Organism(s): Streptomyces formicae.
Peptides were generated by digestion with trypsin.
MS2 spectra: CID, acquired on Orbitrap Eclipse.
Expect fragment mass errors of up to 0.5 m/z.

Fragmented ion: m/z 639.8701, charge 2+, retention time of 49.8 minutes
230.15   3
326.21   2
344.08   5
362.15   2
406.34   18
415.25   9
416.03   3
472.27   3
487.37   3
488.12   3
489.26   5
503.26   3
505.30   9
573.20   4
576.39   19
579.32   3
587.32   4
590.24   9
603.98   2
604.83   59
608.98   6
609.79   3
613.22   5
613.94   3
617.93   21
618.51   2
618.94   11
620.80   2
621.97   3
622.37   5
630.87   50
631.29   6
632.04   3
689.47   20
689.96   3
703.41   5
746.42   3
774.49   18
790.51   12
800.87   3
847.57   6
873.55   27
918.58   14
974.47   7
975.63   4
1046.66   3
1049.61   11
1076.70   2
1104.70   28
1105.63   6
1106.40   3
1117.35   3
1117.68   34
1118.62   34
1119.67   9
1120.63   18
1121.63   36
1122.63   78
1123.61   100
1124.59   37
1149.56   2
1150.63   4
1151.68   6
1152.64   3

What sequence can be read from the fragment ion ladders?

Precursor record: m/z 639.8701 | charge 2+ | neutral mass 1277.726 Da.

Start at 19.018 (water plus a proton) and follow the y series from the C-terminus:
y 489.26: +470.24 = an unread stretch
y 590.24: +100.98 = T
y 703.41: +113.17 = L/I
y 774.49: +71.08 = A
y 873.55: +99.06 = V
The gap from the last y ion to the whole peptide (MH+) is 405.18, which corresponds to T with the terminal +304.21

b series | from N-terminus | start H+ (1.007):
b1 406.34: +405.33 = T with the terminal +304.21
b2 505.30: +98.96 = V
b3 576.39: +71.09 = A
b4 689.47: +113.08 = L/I
b5 790.51: +101.04 = T
b6 847.57: +57.06 = G
b7 918.58: +71.01 = A
b8 975.63: +57.05 = G
b9 1104.70: +129.07 = E
From the last b ion to the whole peptide (MH+ - H2O): 156.02 = R

The match is the peptide [+304.2071]-TVAITGAGER. Its calculated mass is 1277.726 Da. The mass differences alone cannot distinguish L from I.

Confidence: firm
Assignments:
m/z 489.26: y5
m/z 590.24: y6
m/z 703.41: y7
m/z 774.49: y8
m/z 873.55: y9
m/z 406.34: b1
m/z 505.30: b2
m/z 576.39: b3
m/z 689.47: b4
m/z 790.51: b5
m/z 847.57: b6
m/z 918.58: b7
m/z 975.63: b8
m/z 1104.70: b9
m/z 344.08: y3-17
m/z 415.25: y4-17
m/z 472.27: y5-17
m/z 573.20: y6-17
m/z 487.37: b2-18
m/z 630.87: precursor-18(2+)
m/z 1105.63: b9 iso1